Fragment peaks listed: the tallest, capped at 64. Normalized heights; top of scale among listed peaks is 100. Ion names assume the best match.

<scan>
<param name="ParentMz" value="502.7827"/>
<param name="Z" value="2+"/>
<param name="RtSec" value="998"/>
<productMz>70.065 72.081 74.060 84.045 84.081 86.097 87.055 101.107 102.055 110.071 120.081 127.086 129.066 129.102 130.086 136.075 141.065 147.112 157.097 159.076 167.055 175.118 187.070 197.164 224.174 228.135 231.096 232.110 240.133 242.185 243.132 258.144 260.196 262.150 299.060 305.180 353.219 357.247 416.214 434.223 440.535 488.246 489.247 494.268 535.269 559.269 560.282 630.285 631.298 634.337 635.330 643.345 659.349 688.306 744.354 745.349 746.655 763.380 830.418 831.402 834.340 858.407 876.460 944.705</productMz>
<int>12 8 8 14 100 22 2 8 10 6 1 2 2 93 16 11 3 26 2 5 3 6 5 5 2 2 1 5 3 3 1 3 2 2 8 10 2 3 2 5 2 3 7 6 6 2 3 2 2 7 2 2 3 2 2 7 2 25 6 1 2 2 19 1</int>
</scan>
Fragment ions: 147.112 [y1 +K], 305.180 [y3 +GT], 434.223 [y4 +E], 535.269 [y5 +T], 634.337 [y6 +V], 763.380 [y7 +E], 876.460 [y8 +L], 242.185 [b2 +KL], 129.102 [y1-H2O], 130.086 [y1-NH3], 416.214 [y4-H2O], 224.174 [b2-H2O], 353.219 [b3-H2O], 101.107 [a1], 494.268 [precursor-NH3++], 72.081 [Imm-V], 74.060 [Imm-T], 84.045 [Imm-E-H2O], 84.081 [Imm-K-NH3], 86.097 [Imm-L/I], 102.055 [Imm-E]
Suggested sequence: KLEVTEGTK
Assignment confidence: very strong
Next best: none found
Modifications: none
Molecular formula: C43H77N11O16
Theoretical neutral mass: 1003.5550 Da
Backbone bonds with an ion: 7 of 8
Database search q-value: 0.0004
Measured neutral mass: 1003.551 Da

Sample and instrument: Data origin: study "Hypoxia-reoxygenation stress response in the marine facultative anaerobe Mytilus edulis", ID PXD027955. The origin of the sample is Mytilus edulis. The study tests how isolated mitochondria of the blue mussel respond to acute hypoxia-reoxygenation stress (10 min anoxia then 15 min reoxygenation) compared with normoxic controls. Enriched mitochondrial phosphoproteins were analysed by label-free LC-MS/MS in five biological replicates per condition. Experimental condition: material: digestive gland mitochondria; extract: phosphoprotein enrichment; treatment: normoxic control. Proteins were proteolysed with trypsin. The mass spectrometer used for acquisition was Q Exactive.